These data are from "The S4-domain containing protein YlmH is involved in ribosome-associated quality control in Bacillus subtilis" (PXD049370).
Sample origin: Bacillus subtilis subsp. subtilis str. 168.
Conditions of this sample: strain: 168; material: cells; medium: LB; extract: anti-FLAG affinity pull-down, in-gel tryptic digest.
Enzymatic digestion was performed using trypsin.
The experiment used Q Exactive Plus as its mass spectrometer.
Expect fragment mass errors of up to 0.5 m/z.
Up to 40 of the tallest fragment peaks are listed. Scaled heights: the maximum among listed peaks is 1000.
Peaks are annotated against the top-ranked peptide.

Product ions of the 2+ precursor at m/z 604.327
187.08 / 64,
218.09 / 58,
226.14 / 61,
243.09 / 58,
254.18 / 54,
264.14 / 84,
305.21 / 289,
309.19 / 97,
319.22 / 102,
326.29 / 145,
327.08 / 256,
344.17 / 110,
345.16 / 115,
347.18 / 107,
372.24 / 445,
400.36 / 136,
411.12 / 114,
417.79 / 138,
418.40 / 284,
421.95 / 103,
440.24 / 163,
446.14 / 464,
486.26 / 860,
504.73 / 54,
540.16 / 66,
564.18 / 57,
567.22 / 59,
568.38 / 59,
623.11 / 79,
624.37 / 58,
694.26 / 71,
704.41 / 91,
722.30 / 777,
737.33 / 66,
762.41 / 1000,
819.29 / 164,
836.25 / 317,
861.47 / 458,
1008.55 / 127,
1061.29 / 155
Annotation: y3 +PQK 372.24, y4 +N 486.26, y6 +YI 762.41, y7 +V 861.47, y8 +F 1008.55, y8²⁺ 504.73, y9²⁺ +A 540.16, b4 347.18, b5 +V 446.14, b7 +YI 722.30, b8 +N 836.25, b7-H2O 704.41, a4 319.22
Possible identities:
  GAAFVYINPQK, 99%
Modifications: none; Formula: C57H86N14O15; Intensity explained: 61%; Cleavages seen: 6 of 10; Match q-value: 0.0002; Protein match: Cell wall-binding protein YqgA (yqgA, P54484); Neutral mass: 1206.639 Da